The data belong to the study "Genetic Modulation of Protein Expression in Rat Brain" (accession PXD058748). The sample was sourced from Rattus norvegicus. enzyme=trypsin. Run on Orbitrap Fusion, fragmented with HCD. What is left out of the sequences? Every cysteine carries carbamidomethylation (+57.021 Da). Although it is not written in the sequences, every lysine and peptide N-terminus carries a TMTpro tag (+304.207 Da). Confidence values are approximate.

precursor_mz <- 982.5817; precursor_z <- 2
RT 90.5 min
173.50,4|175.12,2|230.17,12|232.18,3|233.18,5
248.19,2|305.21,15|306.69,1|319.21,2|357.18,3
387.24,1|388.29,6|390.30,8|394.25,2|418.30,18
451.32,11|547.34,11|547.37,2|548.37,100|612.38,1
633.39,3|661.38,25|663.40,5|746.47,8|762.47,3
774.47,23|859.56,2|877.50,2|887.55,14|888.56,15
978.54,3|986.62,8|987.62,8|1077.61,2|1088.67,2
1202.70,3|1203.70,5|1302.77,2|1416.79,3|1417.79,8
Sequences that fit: {"LENIIVTDVDPK": "firm"}
Theoretical neutral mass: 1963.1487 Da; Precursor mass error: +0.1 ppm; Backbone bonds with an ion: 11 of 11; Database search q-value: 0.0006; Protein match: Vacuolar protein sorting 13 homolog C (Vps13c, A0A8I5ZMR7); Location: 1104-1115; Species: Rattus norvegicus; Neutral mass: 1963.149 Da; Order taken from the database: none
Assignments: 451.32 [y1]; 548.37 [y2]; 663.40 [y3]; 762.47 [y4]; 877.50 [y5]; 978.54 [y6]; 1077.61 [y7]; 418.30 [b1]; 547.34 [b2]; 661.38 [b3]; 774.47 [b4]; 887.55 [b5]; 986.62 [b6]; 1202.70 [b8]; 1416.79 [b10]; 390.30 [a1]; 633.39 [a3]; 746.47 [a4]; 859.56 [a5]; 357.18 [internal-ENI]; 305.21 [cleaved tag]; 888.56 [b5 isotope]; 987.62 [b6 isotope]